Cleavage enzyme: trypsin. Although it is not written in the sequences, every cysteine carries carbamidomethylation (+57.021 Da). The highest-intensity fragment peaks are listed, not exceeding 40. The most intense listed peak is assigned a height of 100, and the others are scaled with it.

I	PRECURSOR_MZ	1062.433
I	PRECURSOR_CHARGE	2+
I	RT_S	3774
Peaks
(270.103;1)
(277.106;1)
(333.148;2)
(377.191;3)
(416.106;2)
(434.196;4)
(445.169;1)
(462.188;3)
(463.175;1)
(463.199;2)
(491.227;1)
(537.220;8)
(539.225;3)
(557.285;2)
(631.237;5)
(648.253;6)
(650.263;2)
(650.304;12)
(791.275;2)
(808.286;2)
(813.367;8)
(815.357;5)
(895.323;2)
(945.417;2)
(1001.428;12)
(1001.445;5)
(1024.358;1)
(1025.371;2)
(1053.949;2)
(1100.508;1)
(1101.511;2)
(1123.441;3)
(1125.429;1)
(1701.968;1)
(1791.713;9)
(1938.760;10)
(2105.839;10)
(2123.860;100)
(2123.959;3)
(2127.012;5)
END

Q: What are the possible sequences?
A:
* ANFEGECSEVGMYLCMAR - firm

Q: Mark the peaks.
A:
333.148	b3
377.191	y3
445.169	b4-NH3
462.188	b4
463.175	int(FEGE)
537.220	y4
631.237	b6-NH3
648.253	b6
650.263	y11-NH3^2
650.304	y5
791.275	b7-NH3
808.286	b7
813.367	y6
895.323	b8
1001.428	y8
1024.358	b9
1100.508	y9
1123.441	b10
1791.713	y15
1938.760	y16

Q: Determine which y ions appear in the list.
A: y3, y4, y5, y6, y8, y9, y15 and y16.

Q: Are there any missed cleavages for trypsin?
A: There are none.

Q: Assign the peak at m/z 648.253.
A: You are looking at b6 at m/z 648.253, which corresponds to the first 6 residues (ANFEGE), charge 1+.